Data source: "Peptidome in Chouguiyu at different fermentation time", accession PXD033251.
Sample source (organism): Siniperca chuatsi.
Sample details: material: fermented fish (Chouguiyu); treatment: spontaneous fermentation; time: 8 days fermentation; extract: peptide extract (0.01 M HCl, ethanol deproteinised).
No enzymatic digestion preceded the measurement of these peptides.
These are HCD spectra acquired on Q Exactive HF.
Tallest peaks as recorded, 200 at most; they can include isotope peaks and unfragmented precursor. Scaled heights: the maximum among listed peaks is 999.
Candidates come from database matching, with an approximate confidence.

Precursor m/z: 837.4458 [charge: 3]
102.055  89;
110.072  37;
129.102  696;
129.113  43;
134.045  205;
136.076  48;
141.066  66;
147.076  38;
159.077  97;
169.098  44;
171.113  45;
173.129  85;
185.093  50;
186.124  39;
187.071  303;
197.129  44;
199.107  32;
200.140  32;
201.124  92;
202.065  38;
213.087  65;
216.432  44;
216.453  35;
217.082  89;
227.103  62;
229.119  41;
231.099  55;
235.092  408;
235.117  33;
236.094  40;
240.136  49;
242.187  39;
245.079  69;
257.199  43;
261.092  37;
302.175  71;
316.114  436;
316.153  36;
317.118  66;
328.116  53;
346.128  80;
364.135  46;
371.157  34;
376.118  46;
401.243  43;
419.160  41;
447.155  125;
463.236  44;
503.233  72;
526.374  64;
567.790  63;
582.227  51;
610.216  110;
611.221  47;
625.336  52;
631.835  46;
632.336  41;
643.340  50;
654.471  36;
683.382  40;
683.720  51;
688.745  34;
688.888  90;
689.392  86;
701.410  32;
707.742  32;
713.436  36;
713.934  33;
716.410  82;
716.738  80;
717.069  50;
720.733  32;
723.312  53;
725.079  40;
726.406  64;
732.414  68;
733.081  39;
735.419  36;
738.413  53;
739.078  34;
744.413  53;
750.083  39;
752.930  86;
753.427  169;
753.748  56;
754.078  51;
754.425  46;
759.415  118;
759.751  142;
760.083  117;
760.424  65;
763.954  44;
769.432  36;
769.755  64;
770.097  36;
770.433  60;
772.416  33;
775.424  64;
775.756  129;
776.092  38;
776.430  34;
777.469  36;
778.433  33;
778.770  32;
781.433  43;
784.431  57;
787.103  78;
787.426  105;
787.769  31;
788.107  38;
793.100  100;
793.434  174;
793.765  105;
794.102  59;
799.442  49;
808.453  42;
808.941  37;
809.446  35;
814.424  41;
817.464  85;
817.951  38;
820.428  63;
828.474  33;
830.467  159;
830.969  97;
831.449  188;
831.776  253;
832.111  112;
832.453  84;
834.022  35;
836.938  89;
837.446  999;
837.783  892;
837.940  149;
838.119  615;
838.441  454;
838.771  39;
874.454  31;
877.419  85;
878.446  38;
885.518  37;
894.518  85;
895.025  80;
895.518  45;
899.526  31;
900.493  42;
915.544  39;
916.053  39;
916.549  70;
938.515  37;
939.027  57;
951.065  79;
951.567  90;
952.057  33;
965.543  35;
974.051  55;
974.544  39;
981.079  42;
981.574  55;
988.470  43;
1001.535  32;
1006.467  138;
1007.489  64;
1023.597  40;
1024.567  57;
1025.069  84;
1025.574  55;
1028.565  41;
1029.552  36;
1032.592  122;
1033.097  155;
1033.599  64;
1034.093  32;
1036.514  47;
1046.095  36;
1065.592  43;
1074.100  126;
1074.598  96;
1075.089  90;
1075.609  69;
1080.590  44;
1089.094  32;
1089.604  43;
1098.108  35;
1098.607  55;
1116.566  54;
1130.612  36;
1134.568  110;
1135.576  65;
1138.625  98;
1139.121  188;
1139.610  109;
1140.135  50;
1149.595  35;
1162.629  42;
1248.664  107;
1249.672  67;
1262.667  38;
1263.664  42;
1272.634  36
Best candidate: ADEMYLKGKLVKKEGGKATVETD
Conf.: confident
PTMs: none | Molecular formula: C109H184N28O37S | Intensity explained: 58% | Bonds covered: 18 of 22 | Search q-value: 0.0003 | Residues the ladder does not order: A1-D2, G8-K9, G15-K17
Annotated peaks: y1 (134.045), y2 (235.092), y3 (364.135), y9 (877.419), y10 (1006.467), y11 (1134.568), y11^2 (567.790), y12 (1262.667), y12^2 (631.835), y16^2 (830.467), y17^2 (894.518), y18^2 (951.065), y19^2 (1032.592), y20^2 (1098.108), y20^3 (732.414), y21^2 (1162.629), y21^3 (775.424), b2 (187.071), b3 (316.114), b4 (447.155), b5 (610.216), b6 (723.312), b9 (1036.514), b10 (1149.595), b11 (1248.664), b12^2 (688.888), b13^2 (752.930), b14^2 (817.464), b17^2 (938.515), b18^2 (974.051), b19^2 (1024.567), b20^2 (1074.100), b21^2 (1138.625), y2-18 (217.082), y3-18 (346.128), y10-18 (988.470), y11-18 (1116.566), y15-17^2 (793.434), y17-18^2 (885.518), y19-18^2 (1023.597), y20-18^2 (1089.094), b13-17^2 (744.413), b14-18^2 (808.453), b14-17^2 (808.941), b20-17^2 (1065.592), a2 (159.077), a4 (419.160), a5 (582.227), prec-18^3 (831.449), prec^3 (837.446), internal TV-28 (173.129), internal KG (186.124), internal KA (200.140), internal TV (201.124), internal ET-18 (213.087), internal VE (229.119), internal ET (231.099), internal LK (242.187), internal DE (245.079), internal KK (257.199), internal EM (261.092), internal DEM (376.118), immonium E (102.055), immonium Y (136.076), y2+i (236.094), b3+i (317.118), b5+i (611.221), y12^2+i (632.336), b12^2+i (689.392), y21^3+i (775.756), y21^3+2i (776.092), y21^3+3i (776.430), b14-17^2+i (809.446), y16^2+i (830.969), prec^3+i (837.783), prec^3+2i (838.119), y17^2+i (895.025), y18^2+i (951.567), b18^2+i (974.544), b19^2+i (1025.069), b19^2+2i (1025.574), y19^2+i (1033.097), y19^2+2i (1033.599), y19^2+3i (1034.093), b20^2+i (1074.598), y20-18^2+i (1089.604), y20^2+i (1098.607), y11+i (1135.576), b21^2+i (1139.121), b11+i (1249.672), y12+i (1263.664)